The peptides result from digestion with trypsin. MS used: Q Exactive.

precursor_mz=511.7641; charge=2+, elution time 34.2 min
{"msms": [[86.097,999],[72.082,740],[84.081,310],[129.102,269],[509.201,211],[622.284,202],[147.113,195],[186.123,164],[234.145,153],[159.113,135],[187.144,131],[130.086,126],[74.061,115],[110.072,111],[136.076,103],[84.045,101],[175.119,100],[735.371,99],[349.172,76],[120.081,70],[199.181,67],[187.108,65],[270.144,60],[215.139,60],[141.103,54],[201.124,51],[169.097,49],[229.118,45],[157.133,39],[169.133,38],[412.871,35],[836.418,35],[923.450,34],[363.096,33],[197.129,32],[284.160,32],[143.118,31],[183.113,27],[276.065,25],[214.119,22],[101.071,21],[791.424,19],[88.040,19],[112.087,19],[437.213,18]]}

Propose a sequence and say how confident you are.
VSTLIC(cam)DSK (0.99)

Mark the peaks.
147.113 [y1], 234.145 [y2], 349.172 [y3], 509.201 [y4], 622.284 [y5], 735.371 [y6], 836.418 [y7], 923.450 [y8], 187.108 [b2], 129.102 [y1-H2O], 130.086 [y1-NH3], 169.097 [b2-H2O], 270.144 [b3-H2O], 159.113 [a2], 187.144 [TL-CO internal], 197.129 [TL-H2O internal], 215.139 [TL internal], 276.065 [C(cam)D internal], 363.096 [C(cam)DS internal], 72.082 [Imm-V], 74.061 [Imm-T], 84.081 [Imm-K-NH3], 86.097 [Imm-L/I], 88.040 [Imm-D]